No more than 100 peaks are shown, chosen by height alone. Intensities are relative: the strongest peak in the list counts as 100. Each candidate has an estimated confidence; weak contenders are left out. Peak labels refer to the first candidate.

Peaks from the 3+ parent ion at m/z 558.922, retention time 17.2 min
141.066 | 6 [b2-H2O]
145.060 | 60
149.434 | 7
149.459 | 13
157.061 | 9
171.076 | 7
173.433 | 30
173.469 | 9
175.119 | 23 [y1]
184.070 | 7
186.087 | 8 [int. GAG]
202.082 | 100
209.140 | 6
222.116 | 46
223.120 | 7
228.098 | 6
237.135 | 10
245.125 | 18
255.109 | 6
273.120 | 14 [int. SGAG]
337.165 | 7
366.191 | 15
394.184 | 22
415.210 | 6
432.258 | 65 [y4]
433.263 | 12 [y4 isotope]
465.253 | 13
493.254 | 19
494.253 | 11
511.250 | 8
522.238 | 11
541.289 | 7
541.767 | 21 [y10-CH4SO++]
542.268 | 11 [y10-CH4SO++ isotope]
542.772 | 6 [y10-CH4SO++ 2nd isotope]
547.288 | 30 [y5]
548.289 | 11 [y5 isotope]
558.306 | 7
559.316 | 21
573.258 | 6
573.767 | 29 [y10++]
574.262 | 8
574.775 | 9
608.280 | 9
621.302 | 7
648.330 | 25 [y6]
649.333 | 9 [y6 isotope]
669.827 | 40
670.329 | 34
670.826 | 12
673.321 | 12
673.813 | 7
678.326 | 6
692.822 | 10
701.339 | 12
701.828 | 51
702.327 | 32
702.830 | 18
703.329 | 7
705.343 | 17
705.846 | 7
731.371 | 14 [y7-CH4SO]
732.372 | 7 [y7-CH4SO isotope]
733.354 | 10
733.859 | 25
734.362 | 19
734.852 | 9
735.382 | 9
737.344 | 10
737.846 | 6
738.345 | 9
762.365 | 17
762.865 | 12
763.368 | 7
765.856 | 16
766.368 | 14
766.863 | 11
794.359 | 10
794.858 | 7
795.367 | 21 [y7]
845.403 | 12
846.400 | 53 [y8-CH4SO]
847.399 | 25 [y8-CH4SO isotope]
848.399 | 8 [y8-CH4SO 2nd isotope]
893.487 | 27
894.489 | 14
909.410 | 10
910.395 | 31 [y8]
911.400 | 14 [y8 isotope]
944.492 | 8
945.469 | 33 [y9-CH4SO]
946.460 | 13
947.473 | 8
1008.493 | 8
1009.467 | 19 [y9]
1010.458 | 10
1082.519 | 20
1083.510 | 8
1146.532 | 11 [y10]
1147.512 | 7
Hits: {"ASGAGGQHVN(+0.98)M(+15.99)TDSAVR": "95%"}
Modifications: deamidation on N10 and oxidation on M11
Calculated mass: 1673.7427 Da
Matched intensity: 31%
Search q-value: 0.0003
Protein match: Peptide chain release factor 2 (prfB, D5RCA2)
Protein's organism: Fusobacterium nucleatum

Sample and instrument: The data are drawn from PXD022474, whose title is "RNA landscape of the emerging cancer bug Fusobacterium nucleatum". The specimen is from Fusobacterium nucleatum subsp. nucleatum ATCC 23726. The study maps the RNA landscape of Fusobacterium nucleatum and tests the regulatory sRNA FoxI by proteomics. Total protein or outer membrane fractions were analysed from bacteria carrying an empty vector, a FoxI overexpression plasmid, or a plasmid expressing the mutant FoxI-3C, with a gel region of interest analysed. Sample details: strain: ATCC 23726. Proteins were proteolysed with trypsin. Note that the data were acquired on Orbitrap Fusion with HCD fragmentation.